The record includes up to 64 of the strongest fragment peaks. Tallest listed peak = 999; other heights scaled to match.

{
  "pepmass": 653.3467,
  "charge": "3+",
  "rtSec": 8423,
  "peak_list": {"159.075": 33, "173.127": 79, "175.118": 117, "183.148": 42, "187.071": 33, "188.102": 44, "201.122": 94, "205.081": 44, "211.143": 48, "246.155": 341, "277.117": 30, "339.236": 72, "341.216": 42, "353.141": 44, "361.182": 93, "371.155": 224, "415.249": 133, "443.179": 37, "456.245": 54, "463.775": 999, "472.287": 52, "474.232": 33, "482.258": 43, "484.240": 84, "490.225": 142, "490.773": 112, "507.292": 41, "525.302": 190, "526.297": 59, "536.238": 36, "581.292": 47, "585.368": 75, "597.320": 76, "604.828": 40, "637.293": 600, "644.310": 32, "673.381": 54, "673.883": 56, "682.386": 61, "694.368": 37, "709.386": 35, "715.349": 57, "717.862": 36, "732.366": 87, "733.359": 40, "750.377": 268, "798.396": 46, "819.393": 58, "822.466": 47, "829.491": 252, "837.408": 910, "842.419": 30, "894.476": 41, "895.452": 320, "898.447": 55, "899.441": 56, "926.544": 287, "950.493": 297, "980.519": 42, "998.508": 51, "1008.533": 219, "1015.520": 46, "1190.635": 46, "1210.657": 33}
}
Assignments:
* 175.118 = y1 +R
* 246.155 = y2 +A
* 361.182 = y3 +D
* 490.225 = y4 +E
* 637.293 = y5 +F
* 750.377 = y6 +L
* 837.408 = y7 +S
* 950.493 = y8 +I
* 187.071 = b2 +GQ(deam)
* 525.302 = b5 +KPL
* 895.452 = b9
* 1008.533 = b10 +I
* 604.828 = b12(2+) +IS
* 732.366 = y6-H2O
* 819.393 = y7-H2O
* 581.292 = y10-NH3(2+)
* 507.292 = b5-H2O
* 1190.635 = b12-H2O
* 159.075 = a2
* 173.127 = internal IS-CO
* 183.148 = internal PL-CO
* 201.122 = internal IS
* 211.143 = internal PL
* 277.117 = internal FE
* 339.236 = internal KPL
* 371.155 = internal PGTD
* 484.240 = internal PGTDI
* 597.320 = internal PGTDII
Best candidate: GQ(deam)KPLPGTDIISLFEDAR (0.98)
Chemical formula: C87H140N22O29
Theoretical neutral mass: 1957.0157 Da
Precursor mass error: +1.3 ppm
Explained intensity: 59%
Observed mass: 1957.018 Da
Order not fixed by the main ion series: G1-Q2, K3-L5, P6-D9

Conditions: In terms of species, the sample is from Arabidopsis thaliana. The proteins were cleaved with trypsin.